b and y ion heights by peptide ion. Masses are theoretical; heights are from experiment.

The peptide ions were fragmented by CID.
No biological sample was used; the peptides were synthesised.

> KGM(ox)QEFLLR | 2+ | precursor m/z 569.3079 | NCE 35
1009.514 [100.0] [y8] / 963.497 [22.3] [b8] / 952.492 [12.7] [y7] / 850.413 [14.9] [b7] / 805.457 [35.3] [y6] / 737.329 [6.0] [b6] /
677.398 [28.6] [y5] / 590.260 [9.0] [b5] / 548.355 [53.9] [y4] / 505.260 [4.0] [y8^2] / 482.252 [0.5] [b8^2] / 476.750 [6.0] [y7^2] /
461.218 [1.5] [b4] / 403.232 [1.0] [y6^2] / 401.287 [12.6] [y3] / 369.168 [0.6] [b6^2] / 339.203 [0.2] [y5^2] / 333.159 [3.0] [b3] /
288.203 [12.1] [y2] / 231.112 [0.4] [b4^2] / 186.124 [3.1] [b2] / 175.119 [14.4] [y1]

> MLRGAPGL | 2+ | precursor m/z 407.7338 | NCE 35
683.420 [26.3] [y7] / 683.366 [26.3] [b7] / 626.344 [1.2] [b6] / 570.336 [10.2] [y6] / 529.292 [100.0] [b5] / 458.254 [0.7] [b4] /
414.235 [0.3] [y5] / 401.233 [2.4] [b3] / 357.213 [0.9] [y4] / 342.214 [10.7] [y7^2] / 342.187 [10.7] [b7^2] / 313.676 [21.5] [b6^2] /
286.176 [84.0] [y3] / 265.149 [0.4] [b5^2] / 245.132 [2.4] [b2] / 189.123 [1.2] [y2] / 132.102 [4.1] [y1]

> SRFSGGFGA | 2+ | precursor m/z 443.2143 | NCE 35
798.389 [0.5] [y8] / 796.374 [17.3] [b8] / 739.352 [91.0] [b7] / 642.288 [10.5] [y7] / 592.284 [17.3] [b6] / 535.262 [5.6] [b5] /
495.220 [3.0] [y6] / 478.241 [8.9] [b4] / 408.188 [10.8] [y5] / 399.698 [2.3] [y8^2] / 398.690 [100.0] [b8^2] / 391.209 [6.5] [b3] /
370.180 [6.3] [b7^2] / 351.166 [4.1] [y4] / 296.646 [0.2] [b6^2] / 294.145 [12.5] [y3] / 268.135 [0.1] [b5^2] / 244.140 [6.3] [b2] /
147.076 [27.5] [y2]

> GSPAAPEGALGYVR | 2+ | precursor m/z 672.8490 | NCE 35
1200.637 [0.4] [y12] / 1170.579 [1.3] [b13] / 1103.584 [1.4] [y11] / 1071.510 [1.7] [b12] / 1032.547 [8.1] [y10] / 961.510 [100.0] [y9] /
908.447 [1.8] [b11] / 864.457 [1.0] [y8] / 851.426 [3.6] [b10] / 738.342 [1.5] [b9] / 735.415 [3.3] [y7] / 678.393 [0.6] [y6] /
644.338 [0.9] [y13^2] / 610.283 [1.5] [b7] / 607.356 [3.1] [y5] / 600.822 [85.7] [y12^2] / 516.777 [4.4] [y10^2] / 494.272 [5.0] [y4] /
481.259 [4.2] [y9^2] / 481.241 [4.2] [b6] / 437.251 [2.4] [y3] / 384.188 [32.4] [b5] / 313.151 [3.9] [b4] / 274.187 [1.1] [y2] /
242.114 [0.2] [b3]